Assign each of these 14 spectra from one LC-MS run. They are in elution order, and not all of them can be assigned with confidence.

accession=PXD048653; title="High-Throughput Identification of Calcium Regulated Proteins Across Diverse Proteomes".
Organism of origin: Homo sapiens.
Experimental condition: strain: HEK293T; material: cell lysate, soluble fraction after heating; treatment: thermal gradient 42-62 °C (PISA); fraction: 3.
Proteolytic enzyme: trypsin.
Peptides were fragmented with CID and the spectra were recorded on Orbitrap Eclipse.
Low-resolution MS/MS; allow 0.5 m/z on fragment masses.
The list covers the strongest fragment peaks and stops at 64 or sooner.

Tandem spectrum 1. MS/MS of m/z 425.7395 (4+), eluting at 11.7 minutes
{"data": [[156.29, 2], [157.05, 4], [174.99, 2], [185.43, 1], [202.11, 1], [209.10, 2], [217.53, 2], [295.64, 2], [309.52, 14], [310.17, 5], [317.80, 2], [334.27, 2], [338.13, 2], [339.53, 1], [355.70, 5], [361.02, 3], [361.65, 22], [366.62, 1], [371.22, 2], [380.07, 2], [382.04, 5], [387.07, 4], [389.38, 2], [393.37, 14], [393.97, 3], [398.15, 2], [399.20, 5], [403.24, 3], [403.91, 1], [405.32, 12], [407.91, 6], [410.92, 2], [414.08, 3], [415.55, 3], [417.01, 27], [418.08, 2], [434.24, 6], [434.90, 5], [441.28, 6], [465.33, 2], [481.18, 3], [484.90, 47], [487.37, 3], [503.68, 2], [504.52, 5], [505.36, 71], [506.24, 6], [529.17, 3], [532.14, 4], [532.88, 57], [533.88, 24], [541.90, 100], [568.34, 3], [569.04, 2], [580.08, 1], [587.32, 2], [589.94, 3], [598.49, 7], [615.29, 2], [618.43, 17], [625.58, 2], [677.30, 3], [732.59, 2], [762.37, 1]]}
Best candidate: [+304.2071]-EALNSC[+57.0215]NK[+304.2071]R
How sure: 0.90
Modifications: a TMTpro tag on the N-terminus, carbamidomethylation on C6 and a TMTpro tag on K8
Mass error: -2.5 ppm
Bonds covered: 5 of 8
Order not shown by the fragments: C6-R9
Labelled peaks: 441.28 y4++, 484.90 y5++, 541.90 y6++, 598.49 y7++, 434.24 b1+, 505.36 b2+, 618.43 b3+, 532.88 y6-H2O++, 393.37 y7-H2O+++, 417.01 y8-H2O+++, 487.37 b2-H2O+, 361.65 y6+++ or y3++, 506.24 b2+ isotope

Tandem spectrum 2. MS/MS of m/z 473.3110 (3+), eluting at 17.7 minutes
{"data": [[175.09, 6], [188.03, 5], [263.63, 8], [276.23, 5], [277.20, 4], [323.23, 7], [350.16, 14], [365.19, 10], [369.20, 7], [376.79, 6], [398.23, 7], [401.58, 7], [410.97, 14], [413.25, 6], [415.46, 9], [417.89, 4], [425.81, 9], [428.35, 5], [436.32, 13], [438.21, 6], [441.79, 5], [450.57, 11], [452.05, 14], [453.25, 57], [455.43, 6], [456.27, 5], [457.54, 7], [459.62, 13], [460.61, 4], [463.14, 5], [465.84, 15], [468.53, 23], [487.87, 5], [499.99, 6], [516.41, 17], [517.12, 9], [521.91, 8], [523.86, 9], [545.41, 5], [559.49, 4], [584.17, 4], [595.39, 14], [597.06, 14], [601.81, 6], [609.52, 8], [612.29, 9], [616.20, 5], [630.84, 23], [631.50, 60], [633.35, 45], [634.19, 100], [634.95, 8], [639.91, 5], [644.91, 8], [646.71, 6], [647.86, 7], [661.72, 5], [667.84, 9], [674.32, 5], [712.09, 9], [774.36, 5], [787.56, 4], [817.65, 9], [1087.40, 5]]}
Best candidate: unidentified

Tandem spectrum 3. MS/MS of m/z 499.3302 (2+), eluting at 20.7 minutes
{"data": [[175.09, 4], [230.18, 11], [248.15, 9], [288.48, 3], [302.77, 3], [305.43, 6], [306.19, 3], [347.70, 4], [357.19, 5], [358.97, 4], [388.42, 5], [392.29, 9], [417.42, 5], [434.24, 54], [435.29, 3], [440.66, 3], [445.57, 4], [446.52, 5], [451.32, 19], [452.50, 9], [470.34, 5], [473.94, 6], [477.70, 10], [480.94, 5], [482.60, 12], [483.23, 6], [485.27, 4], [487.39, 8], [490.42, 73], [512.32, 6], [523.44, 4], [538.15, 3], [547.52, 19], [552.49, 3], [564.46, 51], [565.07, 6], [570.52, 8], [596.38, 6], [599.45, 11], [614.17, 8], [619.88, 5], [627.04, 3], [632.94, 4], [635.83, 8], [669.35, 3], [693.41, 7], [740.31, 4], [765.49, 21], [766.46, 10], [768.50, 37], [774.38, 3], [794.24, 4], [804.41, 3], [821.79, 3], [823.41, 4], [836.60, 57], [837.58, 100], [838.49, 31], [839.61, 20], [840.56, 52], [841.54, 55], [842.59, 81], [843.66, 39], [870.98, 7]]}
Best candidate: no reliable match

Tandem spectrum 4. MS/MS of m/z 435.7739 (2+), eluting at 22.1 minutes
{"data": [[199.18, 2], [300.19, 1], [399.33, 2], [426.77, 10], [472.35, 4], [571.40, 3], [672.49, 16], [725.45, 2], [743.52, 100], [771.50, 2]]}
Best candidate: [+42.0106]-ASVVLALR
How sure: 0.70
Lower-ranked matches: none of these (0.30)
Labelled peaks: 472.35 y4+, 571.40 y5+, 300.19 b3+, 399.33 b4+, 426.77 prec-H2O++

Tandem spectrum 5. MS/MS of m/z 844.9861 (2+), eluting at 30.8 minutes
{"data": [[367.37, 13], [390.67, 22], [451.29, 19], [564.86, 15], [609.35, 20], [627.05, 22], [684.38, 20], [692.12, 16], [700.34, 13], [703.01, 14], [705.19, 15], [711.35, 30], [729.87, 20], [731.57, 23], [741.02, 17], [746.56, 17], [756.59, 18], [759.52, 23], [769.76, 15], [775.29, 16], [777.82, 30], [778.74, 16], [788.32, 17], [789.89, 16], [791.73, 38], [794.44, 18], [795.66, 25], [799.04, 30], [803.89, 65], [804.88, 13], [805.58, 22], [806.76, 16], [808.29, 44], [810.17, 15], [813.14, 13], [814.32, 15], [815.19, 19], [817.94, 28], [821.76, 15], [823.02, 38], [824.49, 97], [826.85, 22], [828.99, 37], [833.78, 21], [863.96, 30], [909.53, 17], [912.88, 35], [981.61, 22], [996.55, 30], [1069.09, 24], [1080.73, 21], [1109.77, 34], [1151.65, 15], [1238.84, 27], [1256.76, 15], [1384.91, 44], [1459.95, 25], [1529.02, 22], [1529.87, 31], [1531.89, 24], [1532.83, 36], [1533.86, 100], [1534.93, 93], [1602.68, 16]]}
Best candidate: none found

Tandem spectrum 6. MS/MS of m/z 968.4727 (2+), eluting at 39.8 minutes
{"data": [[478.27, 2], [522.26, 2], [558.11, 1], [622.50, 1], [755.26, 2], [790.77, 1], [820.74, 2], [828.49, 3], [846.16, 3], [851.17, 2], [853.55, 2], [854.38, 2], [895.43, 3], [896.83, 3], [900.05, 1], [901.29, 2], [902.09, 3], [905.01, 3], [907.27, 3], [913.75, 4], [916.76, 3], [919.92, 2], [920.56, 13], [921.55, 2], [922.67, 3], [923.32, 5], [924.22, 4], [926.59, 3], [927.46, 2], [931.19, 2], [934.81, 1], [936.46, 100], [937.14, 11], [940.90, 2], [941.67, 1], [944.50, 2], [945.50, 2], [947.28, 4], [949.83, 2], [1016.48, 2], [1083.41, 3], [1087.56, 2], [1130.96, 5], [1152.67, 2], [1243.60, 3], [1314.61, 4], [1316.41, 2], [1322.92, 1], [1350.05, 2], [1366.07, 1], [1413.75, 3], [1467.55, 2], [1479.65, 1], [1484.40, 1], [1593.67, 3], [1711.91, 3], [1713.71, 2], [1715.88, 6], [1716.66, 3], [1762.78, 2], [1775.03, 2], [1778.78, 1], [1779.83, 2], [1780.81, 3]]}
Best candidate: [+304.2071]-AM[+15.9949]VAC[+57.0215]YPGNGTGYVR
How sure: 0.90
Modifications: a TMTpro tag on the N-terminus, oxidation on M2 and carbamidomethylation on C5
Mass error: +0.3 ppm
Bonds covered: 5 of 14
Order not shown by the fragments: A1-M2, P7-R15
Labelled peaks: 920.56 y9+, 1083.41 y10+, 1243.60 y11+, 1314.61 y12+, 1413.75 y13+, 921.55 y9+ isotope

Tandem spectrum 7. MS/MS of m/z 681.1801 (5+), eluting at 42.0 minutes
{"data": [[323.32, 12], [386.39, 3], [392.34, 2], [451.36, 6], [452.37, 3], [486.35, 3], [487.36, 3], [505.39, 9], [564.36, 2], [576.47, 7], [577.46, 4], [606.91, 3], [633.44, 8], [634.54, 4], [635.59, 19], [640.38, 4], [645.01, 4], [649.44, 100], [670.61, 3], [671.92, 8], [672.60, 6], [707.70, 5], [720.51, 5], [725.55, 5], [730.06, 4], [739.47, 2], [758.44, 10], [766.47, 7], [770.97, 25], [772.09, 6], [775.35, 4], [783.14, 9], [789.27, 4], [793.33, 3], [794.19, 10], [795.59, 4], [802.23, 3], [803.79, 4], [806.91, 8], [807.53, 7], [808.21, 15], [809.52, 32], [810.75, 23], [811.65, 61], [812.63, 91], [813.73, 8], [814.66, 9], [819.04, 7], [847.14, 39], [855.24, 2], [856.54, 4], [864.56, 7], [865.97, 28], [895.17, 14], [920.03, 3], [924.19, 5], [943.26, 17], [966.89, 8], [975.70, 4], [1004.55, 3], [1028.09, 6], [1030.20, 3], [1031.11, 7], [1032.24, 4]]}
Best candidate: [+304.2071]-SSPAPNLAPASPGPAQLQLVREQMAAALRR
How sure: 0.25
Lower-ranked matches: none of these (0.75)
Labelled peaks: 943.26 y27+++, 392.34 b1+, 576.47 b3+, 649.44 b11++, 451.36 a2+

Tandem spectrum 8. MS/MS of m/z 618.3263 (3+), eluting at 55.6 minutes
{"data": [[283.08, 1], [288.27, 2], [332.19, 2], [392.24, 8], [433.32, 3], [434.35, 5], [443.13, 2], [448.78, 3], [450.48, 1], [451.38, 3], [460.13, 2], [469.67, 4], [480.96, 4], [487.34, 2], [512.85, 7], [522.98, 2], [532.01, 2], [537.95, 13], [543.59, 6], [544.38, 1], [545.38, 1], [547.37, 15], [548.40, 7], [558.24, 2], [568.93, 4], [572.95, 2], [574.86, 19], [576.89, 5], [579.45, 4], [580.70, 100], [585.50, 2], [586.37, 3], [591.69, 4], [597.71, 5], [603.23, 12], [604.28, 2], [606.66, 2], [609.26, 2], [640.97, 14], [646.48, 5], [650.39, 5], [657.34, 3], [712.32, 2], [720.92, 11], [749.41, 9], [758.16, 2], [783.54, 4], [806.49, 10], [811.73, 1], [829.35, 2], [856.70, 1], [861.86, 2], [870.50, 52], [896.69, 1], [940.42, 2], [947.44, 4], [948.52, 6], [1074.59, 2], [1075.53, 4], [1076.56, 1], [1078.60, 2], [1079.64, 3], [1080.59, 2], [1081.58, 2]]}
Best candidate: not identified

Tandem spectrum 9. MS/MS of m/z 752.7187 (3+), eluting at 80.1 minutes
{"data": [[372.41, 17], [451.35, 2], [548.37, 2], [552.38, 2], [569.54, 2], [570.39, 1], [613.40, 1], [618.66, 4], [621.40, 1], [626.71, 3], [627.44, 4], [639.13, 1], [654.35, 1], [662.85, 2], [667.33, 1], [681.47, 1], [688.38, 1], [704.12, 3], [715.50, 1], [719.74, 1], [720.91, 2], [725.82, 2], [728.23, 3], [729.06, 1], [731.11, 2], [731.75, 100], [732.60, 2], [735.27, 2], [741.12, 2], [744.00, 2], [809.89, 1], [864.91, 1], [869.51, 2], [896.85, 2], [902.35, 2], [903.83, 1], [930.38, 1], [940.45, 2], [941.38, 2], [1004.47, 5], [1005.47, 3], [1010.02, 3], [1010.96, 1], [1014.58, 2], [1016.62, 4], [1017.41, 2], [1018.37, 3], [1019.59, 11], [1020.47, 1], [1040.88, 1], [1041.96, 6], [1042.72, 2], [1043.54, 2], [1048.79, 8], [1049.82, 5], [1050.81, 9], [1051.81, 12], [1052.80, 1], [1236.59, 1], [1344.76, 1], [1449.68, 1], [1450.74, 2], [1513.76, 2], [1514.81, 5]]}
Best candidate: [+304.2071]-C[+57.0215]SSFM[+15.9949]APPVTDLGELRR
How sure: 0.90
Modifications: a TMTpro tag on the N-terminus, carbamidomethylation on C1 and oxidation on M5
Mass error: -0.9 ppm
Bonds covered: 2 of 16
Order not shown by the fragments: C1-A6, P7-D11, L12-R17
Labelled peaks: 372.41 y6++, 626.71 y11++, 1004.47 b6+, 1005.47 b6+ isotope

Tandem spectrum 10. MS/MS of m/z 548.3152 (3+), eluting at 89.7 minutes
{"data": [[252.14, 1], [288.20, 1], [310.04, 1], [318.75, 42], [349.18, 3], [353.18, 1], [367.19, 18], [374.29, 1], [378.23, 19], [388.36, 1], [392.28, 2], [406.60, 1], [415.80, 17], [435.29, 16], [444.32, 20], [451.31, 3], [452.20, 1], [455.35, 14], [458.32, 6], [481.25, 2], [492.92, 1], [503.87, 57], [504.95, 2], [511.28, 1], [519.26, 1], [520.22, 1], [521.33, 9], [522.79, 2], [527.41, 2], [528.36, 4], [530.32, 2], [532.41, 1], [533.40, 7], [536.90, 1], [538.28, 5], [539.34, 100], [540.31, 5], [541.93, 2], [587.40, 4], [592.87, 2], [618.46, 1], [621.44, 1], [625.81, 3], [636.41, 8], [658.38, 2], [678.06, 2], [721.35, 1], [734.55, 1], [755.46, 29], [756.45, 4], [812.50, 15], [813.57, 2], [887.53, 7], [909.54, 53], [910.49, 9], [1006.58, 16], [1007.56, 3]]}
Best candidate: [+304.2071]-SFPPPGPAEGLLR with an M+1 precursor
How sure: 0.90
Modifications: a TMTpro tag on the N-terminus
Bonds covered: 8 of 12
Order not shown by the fragments: P7-A8, G10-R13
Labelled peaks: 458.32 y4+, 587.40 y5+, 755.46 y7+, 378.23 y7++, 812.50 y8+, 909.54 y9+, 455.35 y9++, 1006.58 y10+, 503.87 y10++, 625.81 y12++, 539.34 b2+, 636.41 b3+, 318.75 b3++, 367.19 b4++, 415.80 b5++, 887.53 b6+, 444.32 b6++, 528.36 b8++, 592.87 b9++, 521.33 b2-H2O+, 435.29 b6-H2O++, 540.31 b2+ isotope, 756.45 y7+ isotope, 813.57 y8+ isotope, 910.49 y9+ isotope, 1007.56 y10+ isotope

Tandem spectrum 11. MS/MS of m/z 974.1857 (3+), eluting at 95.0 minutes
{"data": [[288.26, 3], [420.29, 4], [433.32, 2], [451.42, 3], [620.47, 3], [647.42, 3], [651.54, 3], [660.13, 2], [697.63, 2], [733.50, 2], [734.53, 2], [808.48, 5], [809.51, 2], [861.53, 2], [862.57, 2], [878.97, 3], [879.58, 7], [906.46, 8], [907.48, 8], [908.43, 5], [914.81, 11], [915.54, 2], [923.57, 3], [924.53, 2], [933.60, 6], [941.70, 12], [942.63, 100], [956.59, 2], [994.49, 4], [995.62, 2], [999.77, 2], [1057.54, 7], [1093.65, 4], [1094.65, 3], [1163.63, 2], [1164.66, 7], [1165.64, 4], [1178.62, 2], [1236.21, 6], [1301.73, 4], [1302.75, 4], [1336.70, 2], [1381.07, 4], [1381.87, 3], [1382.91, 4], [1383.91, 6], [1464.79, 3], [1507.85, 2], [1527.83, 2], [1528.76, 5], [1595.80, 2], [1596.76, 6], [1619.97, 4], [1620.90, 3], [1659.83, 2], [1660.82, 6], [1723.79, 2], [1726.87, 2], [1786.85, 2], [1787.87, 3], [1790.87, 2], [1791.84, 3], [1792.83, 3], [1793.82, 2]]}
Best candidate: unassigned

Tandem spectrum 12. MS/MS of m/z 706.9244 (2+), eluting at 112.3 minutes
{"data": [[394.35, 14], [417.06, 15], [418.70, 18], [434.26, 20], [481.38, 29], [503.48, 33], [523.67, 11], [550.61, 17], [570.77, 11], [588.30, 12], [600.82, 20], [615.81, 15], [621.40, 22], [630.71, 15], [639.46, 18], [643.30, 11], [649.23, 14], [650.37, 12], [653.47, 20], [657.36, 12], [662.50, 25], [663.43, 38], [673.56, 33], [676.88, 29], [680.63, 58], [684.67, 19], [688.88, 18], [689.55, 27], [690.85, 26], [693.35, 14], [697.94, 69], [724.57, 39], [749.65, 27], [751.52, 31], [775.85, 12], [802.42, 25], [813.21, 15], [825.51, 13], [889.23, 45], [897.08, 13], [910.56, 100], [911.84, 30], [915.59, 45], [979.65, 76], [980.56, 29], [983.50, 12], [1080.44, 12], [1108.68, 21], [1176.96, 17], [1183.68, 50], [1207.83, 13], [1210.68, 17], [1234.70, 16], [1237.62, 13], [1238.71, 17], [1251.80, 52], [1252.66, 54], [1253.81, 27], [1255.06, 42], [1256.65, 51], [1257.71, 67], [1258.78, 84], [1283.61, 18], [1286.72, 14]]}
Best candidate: not identified

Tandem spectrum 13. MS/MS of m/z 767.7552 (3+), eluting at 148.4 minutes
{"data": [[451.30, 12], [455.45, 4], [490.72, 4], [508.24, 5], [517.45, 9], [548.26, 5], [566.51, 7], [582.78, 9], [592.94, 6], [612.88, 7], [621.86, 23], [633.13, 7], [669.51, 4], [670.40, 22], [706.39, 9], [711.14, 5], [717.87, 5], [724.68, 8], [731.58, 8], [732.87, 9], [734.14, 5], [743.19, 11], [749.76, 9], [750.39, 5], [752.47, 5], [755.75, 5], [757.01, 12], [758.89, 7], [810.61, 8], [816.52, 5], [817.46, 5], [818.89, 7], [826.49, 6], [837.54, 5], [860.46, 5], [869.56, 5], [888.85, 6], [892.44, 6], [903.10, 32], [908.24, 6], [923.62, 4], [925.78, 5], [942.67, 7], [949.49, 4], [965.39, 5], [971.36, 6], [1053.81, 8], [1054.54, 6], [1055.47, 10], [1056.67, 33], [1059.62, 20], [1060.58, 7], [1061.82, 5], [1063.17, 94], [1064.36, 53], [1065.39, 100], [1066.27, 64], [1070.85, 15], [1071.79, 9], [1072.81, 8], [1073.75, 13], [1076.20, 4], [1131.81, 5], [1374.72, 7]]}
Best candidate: unassigned

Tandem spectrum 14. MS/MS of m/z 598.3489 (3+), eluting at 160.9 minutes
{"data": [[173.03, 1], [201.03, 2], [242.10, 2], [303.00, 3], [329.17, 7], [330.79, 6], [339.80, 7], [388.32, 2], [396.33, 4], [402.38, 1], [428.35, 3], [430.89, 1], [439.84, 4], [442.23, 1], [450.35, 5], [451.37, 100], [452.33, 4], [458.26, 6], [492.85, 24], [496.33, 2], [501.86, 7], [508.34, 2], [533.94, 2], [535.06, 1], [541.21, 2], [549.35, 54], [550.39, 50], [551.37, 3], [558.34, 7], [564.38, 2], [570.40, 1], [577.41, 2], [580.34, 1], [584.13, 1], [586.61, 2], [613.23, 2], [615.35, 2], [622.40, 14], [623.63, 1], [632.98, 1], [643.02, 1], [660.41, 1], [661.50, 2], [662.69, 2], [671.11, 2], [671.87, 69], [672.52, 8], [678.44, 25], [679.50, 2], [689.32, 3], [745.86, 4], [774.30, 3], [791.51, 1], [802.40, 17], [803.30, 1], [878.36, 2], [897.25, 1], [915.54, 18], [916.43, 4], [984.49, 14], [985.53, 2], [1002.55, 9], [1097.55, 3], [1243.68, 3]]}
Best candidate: [+304.2071]-MLFASGGFQVK[+304.2071]
How sure: 0.65
Lower-ranked matches: none of these (0.35)
Labelled peaks: 451.37 y1+, 678.44 y3+, 339.80 y3++, 558.34 b8++, 1243.68 b9+, 622.40 b9++, 671.87 b10++, 661.50 y3-NH3+, 549.35 b2+ or y8++, 452.33 y1+ isotope, 679.50 y3+ isotope